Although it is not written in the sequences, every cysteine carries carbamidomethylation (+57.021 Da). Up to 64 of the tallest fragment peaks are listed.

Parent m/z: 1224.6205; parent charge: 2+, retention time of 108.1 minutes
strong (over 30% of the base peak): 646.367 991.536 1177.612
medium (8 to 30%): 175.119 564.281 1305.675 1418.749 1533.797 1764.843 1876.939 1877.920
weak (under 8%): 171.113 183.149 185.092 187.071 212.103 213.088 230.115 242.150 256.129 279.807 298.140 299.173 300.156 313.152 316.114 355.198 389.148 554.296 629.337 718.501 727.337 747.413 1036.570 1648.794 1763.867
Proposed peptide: GIQTTALDDDIQWPFTPLNFR (99%)
Monoisotopic mass: 2447.2121 Da | Backbone bonds with an ion: 13 of 20 | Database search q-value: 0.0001 | From protein: H(+)-transporting two-sector ATPase (PANT1444_LOCUS12218, A0A7S0HS40) | Location: 107-127 | Protein's organism: Phaeocystis antarctica | Order not shown by the fragments: G1-I2, T4-A6, P14-F15, P17-F20
Fragment matches: 171.11 (b_2); 175.12 (y_1); 212.10 (int. QT-H2O); 230.12 (int. QT); 242.15 (int. IQ); 299.17 (b_3); 300.16 (int. ALD); 554.30 (b_6-H2O); 629.34 (y_5-NH3); 646.37 (y_5); 747.41 (y_6); 991.54 (y_8); 1177.61 (y_9); 1305.68 (y_10); 1418.75 (y_11); 1533.80 (y_12); 1648.79 (y_13); 1763.87 (y_14); 1876.94 (y_15)

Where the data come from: The sample was sourced from Phaeocystis antarctica. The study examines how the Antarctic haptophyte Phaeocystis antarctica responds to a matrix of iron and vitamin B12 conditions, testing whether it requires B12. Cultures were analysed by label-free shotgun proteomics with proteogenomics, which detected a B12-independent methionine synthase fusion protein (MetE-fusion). The digest was prepared with trypsin. Data acquired on Q Exactive.